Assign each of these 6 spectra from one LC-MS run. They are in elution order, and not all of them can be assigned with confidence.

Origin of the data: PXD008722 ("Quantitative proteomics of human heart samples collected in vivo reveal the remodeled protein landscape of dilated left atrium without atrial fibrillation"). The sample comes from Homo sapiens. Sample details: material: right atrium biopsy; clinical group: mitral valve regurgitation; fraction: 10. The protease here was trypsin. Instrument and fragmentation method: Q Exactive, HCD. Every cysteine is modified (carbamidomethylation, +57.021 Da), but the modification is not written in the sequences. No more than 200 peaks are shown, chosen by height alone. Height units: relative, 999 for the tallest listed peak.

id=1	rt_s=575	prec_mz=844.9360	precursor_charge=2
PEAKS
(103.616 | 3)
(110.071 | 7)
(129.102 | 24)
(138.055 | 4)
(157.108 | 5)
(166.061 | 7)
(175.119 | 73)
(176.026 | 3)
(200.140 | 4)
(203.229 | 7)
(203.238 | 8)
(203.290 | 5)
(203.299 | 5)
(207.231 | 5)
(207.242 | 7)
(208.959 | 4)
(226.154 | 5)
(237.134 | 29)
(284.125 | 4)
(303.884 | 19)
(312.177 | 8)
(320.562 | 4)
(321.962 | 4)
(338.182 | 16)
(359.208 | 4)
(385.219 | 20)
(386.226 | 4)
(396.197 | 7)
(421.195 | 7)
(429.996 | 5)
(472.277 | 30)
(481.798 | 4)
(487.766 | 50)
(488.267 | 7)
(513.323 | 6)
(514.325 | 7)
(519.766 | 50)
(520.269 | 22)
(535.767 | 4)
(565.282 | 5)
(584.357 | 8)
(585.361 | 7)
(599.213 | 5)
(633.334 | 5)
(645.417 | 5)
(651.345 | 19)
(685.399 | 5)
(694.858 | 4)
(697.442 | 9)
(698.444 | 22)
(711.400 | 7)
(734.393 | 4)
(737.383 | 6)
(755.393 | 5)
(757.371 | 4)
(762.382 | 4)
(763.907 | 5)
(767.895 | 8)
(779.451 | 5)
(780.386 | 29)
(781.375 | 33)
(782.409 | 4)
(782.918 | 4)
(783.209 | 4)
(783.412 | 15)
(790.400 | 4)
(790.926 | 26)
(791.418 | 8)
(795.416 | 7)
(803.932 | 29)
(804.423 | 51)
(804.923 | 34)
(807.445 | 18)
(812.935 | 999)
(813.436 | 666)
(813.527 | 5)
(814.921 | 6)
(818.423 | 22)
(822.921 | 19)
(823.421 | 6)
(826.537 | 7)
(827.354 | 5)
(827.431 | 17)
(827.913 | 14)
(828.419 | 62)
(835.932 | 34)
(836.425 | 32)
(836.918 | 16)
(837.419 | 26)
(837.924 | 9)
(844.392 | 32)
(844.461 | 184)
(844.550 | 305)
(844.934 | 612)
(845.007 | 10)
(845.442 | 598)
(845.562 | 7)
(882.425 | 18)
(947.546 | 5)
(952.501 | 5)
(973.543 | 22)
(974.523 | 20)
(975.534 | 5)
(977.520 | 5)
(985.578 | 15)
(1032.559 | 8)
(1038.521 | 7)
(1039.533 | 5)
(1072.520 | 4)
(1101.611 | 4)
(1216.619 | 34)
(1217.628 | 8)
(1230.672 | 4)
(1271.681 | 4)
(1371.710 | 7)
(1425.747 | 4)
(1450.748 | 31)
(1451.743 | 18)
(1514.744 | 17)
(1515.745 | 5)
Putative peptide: none found

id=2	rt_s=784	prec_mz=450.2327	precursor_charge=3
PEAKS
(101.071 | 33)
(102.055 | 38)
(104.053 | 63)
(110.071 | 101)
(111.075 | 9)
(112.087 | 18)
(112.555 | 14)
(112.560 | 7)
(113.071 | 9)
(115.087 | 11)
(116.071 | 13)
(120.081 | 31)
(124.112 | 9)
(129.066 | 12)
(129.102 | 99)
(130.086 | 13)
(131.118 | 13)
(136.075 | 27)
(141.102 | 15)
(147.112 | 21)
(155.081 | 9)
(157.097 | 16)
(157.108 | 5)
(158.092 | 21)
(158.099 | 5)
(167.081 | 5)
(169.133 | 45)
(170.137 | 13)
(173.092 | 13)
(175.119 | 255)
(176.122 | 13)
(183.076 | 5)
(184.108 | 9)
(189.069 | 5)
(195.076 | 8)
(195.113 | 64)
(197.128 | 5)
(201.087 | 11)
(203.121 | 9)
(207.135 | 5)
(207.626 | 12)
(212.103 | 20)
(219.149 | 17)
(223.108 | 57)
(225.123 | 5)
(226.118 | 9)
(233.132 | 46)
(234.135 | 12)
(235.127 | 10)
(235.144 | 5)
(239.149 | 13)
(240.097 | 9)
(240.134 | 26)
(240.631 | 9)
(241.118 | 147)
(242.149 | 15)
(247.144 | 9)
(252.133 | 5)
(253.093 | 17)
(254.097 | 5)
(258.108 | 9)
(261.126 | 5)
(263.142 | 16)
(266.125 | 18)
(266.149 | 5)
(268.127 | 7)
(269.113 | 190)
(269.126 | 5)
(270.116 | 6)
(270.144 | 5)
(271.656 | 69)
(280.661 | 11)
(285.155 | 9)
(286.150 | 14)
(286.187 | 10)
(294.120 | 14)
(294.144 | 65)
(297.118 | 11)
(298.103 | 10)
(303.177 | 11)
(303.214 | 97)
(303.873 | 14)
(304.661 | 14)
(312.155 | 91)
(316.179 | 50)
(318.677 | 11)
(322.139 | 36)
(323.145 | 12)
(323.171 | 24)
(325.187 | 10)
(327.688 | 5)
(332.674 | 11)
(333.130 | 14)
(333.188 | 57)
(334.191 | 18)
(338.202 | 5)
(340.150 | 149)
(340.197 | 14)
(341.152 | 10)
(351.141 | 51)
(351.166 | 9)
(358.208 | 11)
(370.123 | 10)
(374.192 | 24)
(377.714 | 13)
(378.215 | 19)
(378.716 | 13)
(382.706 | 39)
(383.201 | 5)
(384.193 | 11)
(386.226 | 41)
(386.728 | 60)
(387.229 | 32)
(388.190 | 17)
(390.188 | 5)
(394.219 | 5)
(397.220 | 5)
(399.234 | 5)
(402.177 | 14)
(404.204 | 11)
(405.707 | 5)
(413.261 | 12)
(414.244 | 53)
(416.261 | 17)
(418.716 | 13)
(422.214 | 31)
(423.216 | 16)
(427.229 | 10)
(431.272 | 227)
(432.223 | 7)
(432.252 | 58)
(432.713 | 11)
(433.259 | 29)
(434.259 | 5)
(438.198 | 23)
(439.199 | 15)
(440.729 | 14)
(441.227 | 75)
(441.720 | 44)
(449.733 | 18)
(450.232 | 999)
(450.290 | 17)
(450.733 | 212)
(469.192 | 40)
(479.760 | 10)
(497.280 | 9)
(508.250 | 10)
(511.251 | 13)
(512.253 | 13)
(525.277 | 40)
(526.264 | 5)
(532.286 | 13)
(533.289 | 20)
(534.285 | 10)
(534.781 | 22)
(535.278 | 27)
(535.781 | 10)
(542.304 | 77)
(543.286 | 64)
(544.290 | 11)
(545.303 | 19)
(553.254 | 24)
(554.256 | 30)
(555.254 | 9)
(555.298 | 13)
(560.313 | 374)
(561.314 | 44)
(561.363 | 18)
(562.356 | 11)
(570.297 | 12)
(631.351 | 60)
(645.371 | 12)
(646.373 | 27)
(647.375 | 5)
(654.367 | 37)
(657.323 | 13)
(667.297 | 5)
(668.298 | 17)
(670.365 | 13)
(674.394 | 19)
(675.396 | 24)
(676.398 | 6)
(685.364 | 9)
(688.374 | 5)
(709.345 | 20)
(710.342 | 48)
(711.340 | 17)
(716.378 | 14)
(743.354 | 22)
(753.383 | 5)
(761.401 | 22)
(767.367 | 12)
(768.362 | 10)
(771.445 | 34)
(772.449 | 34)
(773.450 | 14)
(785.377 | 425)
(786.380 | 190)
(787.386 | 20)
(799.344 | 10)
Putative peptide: none found

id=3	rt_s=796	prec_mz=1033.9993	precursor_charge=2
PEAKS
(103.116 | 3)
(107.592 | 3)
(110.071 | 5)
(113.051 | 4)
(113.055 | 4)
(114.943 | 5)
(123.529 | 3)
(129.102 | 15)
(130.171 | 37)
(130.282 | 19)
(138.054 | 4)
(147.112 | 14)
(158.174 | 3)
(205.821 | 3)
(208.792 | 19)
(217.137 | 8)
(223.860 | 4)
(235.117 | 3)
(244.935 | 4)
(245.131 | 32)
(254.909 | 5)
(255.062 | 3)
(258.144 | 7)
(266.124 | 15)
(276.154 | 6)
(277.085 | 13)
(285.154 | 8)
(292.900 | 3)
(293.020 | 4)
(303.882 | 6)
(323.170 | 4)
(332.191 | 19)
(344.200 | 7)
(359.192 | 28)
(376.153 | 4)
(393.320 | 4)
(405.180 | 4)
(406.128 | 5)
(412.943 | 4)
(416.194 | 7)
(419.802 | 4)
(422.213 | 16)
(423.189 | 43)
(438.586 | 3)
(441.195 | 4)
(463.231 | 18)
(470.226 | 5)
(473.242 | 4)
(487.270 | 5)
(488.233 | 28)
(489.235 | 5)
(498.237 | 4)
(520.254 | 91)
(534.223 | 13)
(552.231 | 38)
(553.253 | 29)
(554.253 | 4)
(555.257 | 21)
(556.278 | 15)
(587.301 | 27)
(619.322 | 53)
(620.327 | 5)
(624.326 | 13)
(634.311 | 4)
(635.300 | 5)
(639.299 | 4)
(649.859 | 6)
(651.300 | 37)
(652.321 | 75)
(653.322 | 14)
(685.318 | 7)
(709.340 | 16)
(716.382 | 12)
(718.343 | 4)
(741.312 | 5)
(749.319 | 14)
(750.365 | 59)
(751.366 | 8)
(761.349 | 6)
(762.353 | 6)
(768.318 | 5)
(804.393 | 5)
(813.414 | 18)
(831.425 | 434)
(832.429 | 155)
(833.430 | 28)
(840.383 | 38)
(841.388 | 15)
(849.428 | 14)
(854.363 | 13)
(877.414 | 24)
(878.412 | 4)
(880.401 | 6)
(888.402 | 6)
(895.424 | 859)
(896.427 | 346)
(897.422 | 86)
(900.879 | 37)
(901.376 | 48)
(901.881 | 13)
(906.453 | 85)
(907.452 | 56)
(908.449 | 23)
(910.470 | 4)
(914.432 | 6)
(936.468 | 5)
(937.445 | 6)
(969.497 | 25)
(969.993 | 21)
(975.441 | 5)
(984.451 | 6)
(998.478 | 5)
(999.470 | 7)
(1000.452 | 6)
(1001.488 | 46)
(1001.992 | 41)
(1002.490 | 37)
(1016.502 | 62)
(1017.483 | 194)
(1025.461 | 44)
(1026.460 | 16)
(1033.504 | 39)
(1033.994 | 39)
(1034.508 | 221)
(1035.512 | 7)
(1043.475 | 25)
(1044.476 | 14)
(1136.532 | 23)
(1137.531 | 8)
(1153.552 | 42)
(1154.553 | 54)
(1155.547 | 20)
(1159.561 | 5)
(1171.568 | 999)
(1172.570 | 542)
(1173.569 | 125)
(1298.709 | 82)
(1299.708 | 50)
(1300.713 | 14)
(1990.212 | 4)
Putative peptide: unidentified

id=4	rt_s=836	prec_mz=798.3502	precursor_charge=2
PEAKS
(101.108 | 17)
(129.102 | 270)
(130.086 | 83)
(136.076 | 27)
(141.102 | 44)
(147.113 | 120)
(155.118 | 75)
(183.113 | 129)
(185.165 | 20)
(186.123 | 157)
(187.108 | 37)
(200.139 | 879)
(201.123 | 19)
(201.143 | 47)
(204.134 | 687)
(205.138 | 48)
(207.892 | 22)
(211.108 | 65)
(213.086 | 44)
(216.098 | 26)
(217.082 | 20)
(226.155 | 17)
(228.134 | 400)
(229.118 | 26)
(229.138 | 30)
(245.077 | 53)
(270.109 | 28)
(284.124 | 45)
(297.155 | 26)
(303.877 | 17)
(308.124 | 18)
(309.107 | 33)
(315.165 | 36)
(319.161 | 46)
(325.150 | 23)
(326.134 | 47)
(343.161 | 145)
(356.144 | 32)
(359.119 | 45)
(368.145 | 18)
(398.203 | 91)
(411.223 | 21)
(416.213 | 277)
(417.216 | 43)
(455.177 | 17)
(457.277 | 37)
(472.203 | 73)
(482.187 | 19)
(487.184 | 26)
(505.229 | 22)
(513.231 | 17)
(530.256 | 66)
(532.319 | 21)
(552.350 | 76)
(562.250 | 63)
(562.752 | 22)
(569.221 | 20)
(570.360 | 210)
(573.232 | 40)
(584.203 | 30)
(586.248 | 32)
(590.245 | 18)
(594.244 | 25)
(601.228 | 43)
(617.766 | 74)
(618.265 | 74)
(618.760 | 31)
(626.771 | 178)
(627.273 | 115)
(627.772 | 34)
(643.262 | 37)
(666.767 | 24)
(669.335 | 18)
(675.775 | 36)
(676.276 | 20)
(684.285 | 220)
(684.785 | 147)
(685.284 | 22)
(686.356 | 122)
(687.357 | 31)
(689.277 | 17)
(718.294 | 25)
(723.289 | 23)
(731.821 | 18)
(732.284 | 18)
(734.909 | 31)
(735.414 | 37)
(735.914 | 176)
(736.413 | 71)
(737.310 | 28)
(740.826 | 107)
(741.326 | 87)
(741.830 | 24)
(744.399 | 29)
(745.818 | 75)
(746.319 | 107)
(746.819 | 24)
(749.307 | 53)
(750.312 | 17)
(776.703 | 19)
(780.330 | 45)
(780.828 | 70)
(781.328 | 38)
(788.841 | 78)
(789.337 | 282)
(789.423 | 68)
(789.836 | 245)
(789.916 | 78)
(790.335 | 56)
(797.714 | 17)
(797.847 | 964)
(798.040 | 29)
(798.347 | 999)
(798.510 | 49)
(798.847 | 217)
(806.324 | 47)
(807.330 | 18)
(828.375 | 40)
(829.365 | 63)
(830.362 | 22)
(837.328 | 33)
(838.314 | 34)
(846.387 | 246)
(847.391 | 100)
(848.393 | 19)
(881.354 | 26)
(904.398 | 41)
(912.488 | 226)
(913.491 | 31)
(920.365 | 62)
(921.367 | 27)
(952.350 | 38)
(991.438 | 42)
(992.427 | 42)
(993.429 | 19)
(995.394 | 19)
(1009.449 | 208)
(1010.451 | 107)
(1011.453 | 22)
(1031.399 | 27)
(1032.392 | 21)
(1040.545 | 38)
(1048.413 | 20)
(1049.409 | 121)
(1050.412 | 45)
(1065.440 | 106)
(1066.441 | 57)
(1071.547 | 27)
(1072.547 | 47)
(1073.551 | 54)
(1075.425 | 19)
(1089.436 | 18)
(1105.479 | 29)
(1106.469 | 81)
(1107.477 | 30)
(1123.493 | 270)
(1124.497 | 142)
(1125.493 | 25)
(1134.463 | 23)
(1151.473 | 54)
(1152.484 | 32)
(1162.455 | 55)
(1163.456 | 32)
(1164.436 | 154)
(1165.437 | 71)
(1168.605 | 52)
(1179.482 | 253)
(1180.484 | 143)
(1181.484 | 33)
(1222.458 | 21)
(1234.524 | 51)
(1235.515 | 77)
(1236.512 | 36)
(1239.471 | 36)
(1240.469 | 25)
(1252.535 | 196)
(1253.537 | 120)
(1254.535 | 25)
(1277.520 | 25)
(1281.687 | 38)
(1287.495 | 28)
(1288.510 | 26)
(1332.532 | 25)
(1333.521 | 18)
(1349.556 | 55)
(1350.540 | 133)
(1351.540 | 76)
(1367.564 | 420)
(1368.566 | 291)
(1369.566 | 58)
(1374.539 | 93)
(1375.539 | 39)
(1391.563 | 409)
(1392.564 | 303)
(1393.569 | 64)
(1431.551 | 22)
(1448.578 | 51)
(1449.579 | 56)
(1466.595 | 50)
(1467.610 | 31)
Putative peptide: unassigned

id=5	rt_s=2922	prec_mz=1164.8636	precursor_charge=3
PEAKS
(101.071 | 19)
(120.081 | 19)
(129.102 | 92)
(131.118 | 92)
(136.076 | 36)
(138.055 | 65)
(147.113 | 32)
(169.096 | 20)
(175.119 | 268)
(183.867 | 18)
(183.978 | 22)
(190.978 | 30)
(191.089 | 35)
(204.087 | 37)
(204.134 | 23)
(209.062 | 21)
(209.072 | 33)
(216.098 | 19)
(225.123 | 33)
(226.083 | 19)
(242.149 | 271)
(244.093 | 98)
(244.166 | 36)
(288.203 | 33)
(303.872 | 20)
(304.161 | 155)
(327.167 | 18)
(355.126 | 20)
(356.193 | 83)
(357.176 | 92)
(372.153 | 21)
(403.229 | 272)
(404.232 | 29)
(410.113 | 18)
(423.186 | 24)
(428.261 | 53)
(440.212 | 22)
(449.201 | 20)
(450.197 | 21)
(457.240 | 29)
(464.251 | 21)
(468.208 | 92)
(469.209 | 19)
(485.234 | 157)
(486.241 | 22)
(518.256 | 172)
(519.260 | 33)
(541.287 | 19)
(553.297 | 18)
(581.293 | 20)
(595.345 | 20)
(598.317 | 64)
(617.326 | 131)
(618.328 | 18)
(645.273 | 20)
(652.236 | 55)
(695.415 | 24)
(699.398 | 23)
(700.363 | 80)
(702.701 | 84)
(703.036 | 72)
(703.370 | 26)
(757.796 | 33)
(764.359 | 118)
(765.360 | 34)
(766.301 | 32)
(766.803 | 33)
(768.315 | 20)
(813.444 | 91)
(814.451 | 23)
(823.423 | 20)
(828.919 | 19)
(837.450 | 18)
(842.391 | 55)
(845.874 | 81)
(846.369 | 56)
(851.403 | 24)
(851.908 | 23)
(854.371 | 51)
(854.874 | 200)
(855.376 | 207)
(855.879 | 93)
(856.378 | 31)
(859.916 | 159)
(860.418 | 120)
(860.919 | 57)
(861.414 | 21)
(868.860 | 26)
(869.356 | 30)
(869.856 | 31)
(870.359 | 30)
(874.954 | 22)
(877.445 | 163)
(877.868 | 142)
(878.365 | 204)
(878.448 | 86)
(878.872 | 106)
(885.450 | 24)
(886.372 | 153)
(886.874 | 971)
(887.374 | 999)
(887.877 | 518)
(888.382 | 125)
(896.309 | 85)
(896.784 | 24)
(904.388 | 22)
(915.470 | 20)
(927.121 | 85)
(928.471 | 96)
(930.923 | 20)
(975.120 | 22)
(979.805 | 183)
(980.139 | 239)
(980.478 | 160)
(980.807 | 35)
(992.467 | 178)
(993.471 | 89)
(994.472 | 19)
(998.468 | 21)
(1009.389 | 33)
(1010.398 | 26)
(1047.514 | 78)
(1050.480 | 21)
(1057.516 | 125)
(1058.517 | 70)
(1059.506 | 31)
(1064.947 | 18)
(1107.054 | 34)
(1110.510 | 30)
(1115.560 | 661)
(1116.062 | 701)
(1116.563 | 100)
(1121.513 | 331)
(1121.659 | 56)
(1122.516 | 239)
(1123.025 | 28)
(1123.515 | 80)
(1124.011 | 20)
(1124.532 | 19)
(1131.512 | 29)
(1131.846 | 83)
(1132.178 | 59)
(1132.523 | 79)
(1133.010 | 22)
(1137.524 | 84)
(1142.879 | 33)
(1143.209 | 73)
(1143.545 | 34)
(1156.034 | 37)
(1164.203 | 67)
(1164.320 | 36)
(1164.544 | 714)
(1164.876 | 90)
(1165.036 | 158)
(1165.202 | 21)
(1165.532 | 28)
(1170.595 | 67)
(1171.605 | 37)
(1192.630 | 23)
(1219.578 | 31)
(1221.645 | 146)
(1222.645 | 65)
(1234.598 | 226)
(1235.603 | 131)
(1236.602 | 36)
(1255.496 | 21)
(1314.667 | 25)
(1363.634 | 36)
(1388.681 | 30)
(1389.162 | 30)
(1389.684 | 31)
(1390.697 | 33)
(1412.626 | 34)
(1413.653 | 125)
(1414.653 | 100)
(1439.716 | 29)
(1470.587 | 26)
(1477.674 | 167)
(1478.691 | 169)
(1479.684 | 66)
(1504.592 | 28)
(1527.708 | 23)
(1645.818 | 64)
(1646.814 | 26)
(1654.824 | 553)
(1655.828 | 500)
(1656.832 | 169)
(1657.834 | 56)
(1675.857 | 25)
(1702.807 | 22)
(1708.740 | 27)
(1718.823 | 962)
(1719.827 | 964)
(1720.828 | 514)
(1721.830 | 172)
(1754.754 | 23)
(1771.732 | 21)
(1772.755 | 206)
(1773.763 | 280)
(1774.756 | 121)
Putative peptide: unidentified

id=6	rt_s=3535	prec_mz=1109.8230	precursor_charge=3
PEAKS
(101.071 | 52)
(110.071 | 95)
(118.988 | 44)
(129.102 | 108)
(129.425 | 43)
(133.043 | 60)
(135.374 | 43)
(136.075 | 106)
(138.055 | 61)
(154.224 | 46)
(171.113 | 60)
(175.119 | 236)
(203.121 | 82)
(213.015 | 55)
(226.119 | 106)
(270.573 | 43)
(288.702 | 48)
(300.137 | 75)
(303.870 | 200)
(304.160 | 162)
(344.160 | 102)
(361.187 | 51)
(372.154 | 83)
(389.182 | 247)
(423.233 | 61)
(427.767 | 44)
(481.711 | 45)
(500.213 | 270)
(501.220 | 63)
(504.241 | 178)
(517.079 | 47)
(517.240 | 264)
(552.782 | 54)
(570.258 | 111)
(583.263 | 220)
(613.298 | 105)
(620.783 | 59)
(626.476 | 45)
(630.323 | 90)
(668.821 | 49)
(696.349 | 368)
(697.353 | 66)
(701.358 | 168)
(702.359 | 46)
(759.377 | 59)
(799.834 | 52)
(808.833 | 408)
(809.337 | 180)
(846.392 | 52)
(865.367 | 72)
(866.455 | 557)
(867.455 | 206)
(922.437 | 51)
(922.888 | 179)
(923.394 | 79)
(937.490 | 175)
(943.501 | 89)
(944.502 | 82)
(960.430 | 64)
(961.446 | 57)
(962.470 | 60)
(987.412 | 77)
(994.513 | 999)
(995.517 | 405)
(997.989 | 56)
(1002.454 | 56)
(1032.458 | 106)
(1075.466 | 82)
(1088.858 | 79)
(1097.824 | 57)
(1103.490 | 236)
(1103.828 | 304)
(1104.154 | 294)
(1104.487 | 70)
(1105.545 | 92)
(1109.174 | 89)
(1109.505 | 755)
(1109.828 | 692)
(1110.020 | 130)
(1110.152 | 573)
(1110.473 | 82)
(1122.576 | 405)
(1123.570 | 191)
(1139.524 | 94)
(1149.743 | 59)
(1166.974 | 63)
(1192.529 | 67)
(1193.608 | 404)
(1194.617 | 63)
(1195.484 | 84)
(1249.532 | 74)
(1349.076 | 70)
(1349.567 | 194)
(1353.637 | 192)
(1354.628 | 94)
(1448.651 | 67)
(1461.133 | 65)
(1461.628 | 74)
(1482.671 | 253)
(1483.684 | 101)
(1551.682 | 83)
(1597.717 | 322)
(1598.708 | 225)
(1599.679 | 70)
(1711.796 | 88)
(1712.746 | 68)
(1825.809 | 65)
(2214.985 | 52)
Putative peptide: unknown